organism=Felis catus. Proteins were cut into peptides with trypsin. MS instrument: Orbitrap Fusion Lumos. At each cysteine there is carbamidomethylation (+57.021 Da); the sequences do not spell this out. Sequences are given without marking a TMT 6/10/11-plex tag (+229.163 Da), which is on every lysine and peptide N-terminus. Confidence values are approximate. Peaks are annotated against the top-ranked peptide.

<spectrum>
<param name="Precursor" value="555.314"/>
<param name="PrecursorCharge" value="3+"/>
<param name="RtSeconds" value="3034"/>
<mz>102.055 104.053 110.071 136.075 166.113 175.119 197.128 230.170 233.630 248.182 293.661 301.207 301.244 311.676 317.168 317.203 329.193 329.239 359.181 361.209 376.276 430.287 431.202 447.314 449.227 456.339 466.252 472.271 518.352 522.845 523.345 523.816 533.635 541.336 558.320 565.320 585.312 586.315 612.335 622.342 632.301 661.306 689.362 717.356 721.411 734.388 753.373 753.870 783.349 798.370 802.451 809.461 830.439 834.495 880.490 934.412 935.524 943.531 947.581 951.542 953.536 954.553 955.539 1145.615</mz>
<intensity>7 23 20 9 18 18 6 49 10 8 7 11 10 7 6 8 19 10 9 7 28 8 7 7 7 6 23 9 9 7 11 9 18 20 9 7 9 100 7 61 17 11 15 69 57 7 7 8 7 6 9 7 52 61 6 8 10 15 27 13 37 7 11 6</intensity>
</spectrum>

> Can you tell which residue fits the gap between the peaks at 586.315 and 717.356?
The difference is 131.041, which corresponds to methionine (M), residue mass 131.040.

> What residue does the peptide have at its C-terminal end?
The residue is arginine (R).

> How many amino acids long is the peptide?
Length: 14 residues.

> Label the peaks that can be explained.
104.053 immonium M
110.071 immonium H
175.119 y1
230.170 cleaved tag
233.630 y4^2
301.207 b1
311.676 y6^2
329.193 y3
361.209 y7^2
449.227 y4-17
466.252 y4
472.271 b3
558.320 a4
565.320 y5
586.315 b4
622.342 y6
689.362 a5
717.356 b5
721.411 y7
830.439 b6
834.495 y8
943.531 b7
947.581 y9

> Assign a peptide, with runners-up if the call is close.
AGNNMLLVGVHGPR 99%

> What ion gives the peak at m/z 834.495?
m/z 834.495 is assigned as y8, that is, the last 8 residues (LVGVHGPR), charge 1+.

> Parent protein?
Calponin-homology (CH) domain-containing protein (FLNA, A0ABI7VSR4), residues 2585 to 2598.

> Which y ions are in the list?
y1, y3, y4, y5, y6, y7, y8 and y9.

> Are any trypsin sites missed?
Zero.